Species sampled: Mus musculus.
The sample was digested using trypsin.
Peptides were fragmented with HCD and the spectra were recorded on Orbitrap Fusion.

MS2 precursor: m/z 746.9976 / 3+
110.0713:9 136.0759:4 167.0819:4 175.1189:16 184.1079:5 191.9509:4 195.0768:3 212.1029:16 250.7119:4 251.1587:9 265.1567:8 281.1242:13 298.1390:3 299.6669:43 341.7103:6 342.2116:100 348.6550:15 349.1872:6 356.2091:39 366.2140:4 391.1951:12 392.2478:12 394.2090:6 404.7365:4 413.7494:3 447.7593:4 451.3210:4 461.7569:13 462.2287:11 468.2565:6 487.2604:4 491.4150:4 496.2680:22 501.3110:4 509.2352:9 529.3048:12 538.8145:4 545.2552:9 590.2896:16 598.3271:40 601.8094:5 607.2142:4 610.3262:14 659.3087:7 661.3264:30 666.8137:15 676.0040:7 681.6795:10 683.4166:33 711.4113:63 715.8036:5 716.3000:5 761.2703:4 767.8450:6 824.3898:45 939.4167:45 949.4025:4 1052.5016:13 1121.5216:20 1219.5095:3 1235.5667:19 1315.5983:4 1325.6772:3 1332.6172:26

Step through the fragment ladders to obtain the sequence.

Given a precursor m/z of 746.9976 and a charge of 3+, the neutral mass equals 2237.971 Da.

The y ladder begins at 19.018 (water plus a proton) and is read from the C-terminus:
y1 175.1189: +156.1011 = R
y3 391.1951: +216.0762 = a mass that would fit D + T, or E + S
y4 462.2287: +71.0336 = A
y5 590.2896: +128.0609 = Q
y6 661.3264: +71.0368 = A
y7 824.3898: +163.0634 = Y
y8 939.4167: +115.0269 = D
y9 1052.5016: +113.0849 = L/I
y10 1219.5095: +167.0079 = S(+79.97)
Remainder from the last y ion to MH+: 1019.47 = an open gap

The b ladder begins at 1.007 (a proton) and is read from the N-terminus:
b1 392.2478: +391.2405 = S with the terminal +304.21
b2 529.3048: +137.0570 = H

Across the two ladders, b 529.3048 to the complement of y 1219.5095: 491.17 = an open gap

These steps get as far as (+304.21)-SH[491.17]S(+79.97)LDYAQA[216.0762]R, leaving the gaps open. Mass does not tell L from I, so L stands for either.

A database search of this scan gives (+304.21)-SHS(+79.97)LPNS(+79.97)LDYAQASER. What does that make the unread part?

Gap 491.17 -> S(+79.97)LPN (491.178)
Gap 216.0762 -> SE (216.075)
The peptide's calculated mass is 2237.968 Da.

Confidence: secure, 99%
Explained peaks:
* 175.1189 = y1
* 391.1951 = y3
* 462.2287 = y4
* 590.2896 = y5
* 661.3264 = y6
* 824.3898 = y7
* 939.4167 = y8
* 1052.5016 = y9
* 1219.5095 = y10
* 715.8036 = y12++
* 392.2478 = b1
* 529.3048 = b2
* 265.1567 = b2++
* 348.6550 = b3++
* 1121.5216 = y10-H3PO4
* 1235.5667 = y11-H3PO4
* 1332.6172 = y12-H3PO4
* 666.8137 = y12-H3PO4++
* 598.3271 = b3-H3PO4
* 299.6669 = b3-H3PO4++
* 711.4113 = b4-H3PO4
* 356.2091 = b4-H3PO4++
* 404.7365 = b5-H3PO4++
* 461.7569 = b6-H3PO4++
* 545.2552 = b7-H3PO4++
* 659.3087 = b9-H3PO4++
* 501.3110 = a2
* 184.1079 = internal-PN-CO
* 212.1029 = internal-PN
* 607.2142 = internal-PNS(+79.97)LD
* 110.0713 = imm(H)
* 136.0759 = imm(Y)
* 716.3000 = y12++ iso1